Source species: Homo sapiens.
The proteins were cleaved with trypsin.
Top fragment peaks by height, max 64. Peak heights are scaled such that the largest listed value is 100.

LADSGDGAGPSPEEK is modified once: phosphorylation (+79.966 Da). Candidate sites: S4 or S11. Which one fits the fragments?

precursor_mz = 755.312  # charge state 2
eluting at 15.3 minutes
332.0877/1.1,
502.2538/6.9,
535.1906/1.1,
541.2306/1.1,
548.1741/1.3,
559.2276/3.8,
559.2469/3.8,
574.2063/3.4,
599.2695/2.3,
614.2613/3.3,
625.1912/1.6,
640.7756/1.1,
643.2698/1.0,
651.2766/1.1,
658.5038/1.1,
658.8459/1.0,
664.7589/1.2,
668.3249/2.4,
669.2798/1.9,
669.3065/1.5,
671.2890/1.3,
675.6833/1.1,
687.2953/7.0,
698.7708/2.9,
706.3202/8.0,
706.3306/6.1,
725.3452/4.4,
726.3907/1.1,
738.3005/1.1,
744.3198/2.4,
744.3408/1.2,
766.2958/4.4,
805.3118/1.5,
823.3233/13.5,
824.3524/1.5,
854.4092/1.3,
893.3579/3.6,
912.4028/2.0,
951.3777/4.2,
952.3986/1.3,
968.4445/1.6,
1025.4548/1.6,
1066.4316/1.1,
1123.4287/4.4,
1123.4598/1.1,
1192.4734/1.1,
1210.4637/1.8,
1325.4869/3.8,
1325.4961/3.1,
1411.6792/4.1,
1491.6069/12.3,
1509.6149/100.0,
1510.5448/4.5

The site turns out to be S11: LADSGDGAGPS(+79.97)PEEK. Ion(s) b8 at 687.2953, y6 at 766.2958 and y7 at 823.3233: match for S11, no match for S4.

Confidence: confident
Marked peaks:
* 502.2538 = y4
* 541.2306 = b6-H2O
* 559.2276 = b6
* 614.2613 = y13-H3PO4^2+
* 668.3249 = y6-H3PO4
* 669.2798 = b8-H2O
* 687.2953 = b8
* 698.7708 = y14^2+
* 706.3202 = precursor-H3PO4^2+
* 725.3452 = y7-H3PO4
* 744.3198 = b9
* 766.2958 = y6
* 805.3118 = y7-H2O
* 823.3233 = y7
* 951.3777 = y9
* 968.4445 = y10-H3PO4
* 1025.4548 = y11-H3PO4
* 1123.4287 = y11
* 1192.4734 = y12-H2O
* 1210.4637 = y12
* 1325.4869 = y13
* 1509.6149 = precursor